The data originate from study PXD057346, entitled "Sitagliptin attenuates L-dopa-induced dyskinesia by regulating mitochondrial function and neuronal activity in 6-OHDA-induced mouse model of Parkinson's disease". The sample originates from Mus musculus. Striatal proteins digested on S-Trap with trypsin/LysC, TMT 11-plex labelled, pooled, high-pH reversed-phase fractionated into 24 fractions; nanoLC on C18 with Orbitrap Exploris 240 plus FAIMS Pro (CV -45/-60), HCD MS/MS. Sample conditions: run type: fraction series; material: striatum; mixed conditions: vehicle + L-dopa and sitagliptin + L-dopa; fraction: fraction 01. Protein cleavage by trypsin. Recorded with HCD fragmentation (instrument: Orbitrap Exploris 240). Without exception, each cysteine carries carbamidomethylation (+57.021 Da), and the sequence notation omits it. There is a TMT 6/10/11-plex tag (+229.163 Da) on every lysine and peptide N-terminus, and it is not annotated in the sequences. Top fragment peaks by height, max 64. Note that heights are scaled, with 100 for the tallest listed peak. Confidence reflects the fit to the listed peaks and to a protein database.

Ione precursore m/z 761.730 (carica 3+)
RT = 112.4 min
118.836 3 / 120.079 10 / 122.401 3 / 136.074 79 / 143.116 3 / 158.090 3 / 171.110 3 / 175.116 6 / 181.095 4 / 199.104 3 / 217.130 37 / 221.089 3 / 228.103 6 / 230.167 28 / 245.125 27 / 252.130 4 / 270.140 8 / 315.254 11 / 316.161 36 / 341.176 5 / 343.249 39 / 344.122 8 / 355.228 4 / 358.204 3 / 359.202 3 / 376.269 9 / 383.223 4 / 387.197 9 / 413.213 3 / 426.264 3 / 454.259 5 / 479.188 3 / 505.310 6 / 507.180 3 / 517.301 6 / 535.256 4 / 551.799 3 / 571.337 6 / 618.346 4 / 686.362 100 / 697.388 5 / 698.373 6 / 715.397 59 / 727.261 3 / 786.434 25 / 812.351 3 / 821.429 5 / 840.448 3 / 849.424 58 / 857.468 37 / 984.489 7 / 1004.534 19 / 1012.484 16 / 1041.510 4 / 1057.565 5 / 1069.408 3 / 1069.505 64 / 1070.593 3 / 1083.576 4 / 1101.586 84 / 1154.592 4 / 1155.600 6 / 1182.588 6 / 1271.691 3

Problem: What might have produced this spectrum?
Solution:
#1 LPMDYYGIPFAAPTALASR	0.99

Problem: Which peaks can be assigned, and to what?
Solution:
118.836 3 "?" / 120.079 10 "imm(F)" / 122.401 3 "?" / 136.074 79 "imm(Y)" / 143.116 3 "internal GI-CO" / 158.090 3 "y1-NH3" / 171.110 3 "internal GI" / 175.116 6 "y1" / 181.095 4 "internal PT-H2O" / 199.104 3 "internal PT" / 217.130 37 "internal PF-CO" / 221.089 3 "internal YG" / 228.103 6 "?" / 230.167 28 "whole tag" / 245.125 27 "internal PF" / 252.130 4 "internal APT-H2O" / 270.140 8 "internal APT" / 315.254 11 "a1" / 316.161 36 "internal PFA" / 341.176 5 "internal AAPT" / 343.249 39 "b1" / 344.122 8 "internal PMD" / 355.228 4 "?" / 358.204 3 "y7^2" / 359.202 3 "?" / 376.269 9 "?" / 383.223 4 "internal PTAL" / 387.197 9 "internal PFAA" / 413.213 3 "?" / 426.264 3 "?" / 454.259 5 "internal PTALA" / 479.188 3 "?" / 505.310 6 "?" / 507.180 3 "internal PMDY" / 517.301 6 "y5" / 535.256 4 "?" / 551.799 3 "?" / 571.337 6 "b3" / 618.346 4 "y6" / 686.362 100 "b4" / 697.388 5 "y7-H2O" / 698.373 6 "y7-NH3" / 715.397 59 "y7" / 727.261 3 "internal PMDYYG" / 786.434 25 "y8" / 812.351 3 "?" / 821.429 5 "a5" / 840.448 3 "y9-NH3" / 849.424 58 "b5" / 857.468 37 "y9" / 984.489 7 "a6" / 1004.534 19 "y10" / 1012.484 16 "b6" / 1041.510 4 "a7" / 1057.565 5 "?" / 1069.408 3 "?" / 1069.505 64 "b7" / 1070.593 3 "?" / 1083.576 4 "y11-H2O" / 1101.586 84 "y11" / 1154.592 4 "a8" / 1155.600 6 "a8+i" / 1182.588 6 "b8" / 1271.691 3 "y13"

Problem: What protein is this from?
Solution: Ubiquitin-associated protein 2 (Ubap2, Q91VX2), residues 849 to 867.

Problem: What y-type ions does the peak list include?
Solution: y1, y5, y6, y7, y8, y9, y10, y11 and y13.

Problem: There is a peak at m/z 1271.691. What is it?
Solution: The signal at m/z 1271.691 corresponds to y13, namely the last 13 residues (GIPFAAPTALASR), charge 1+.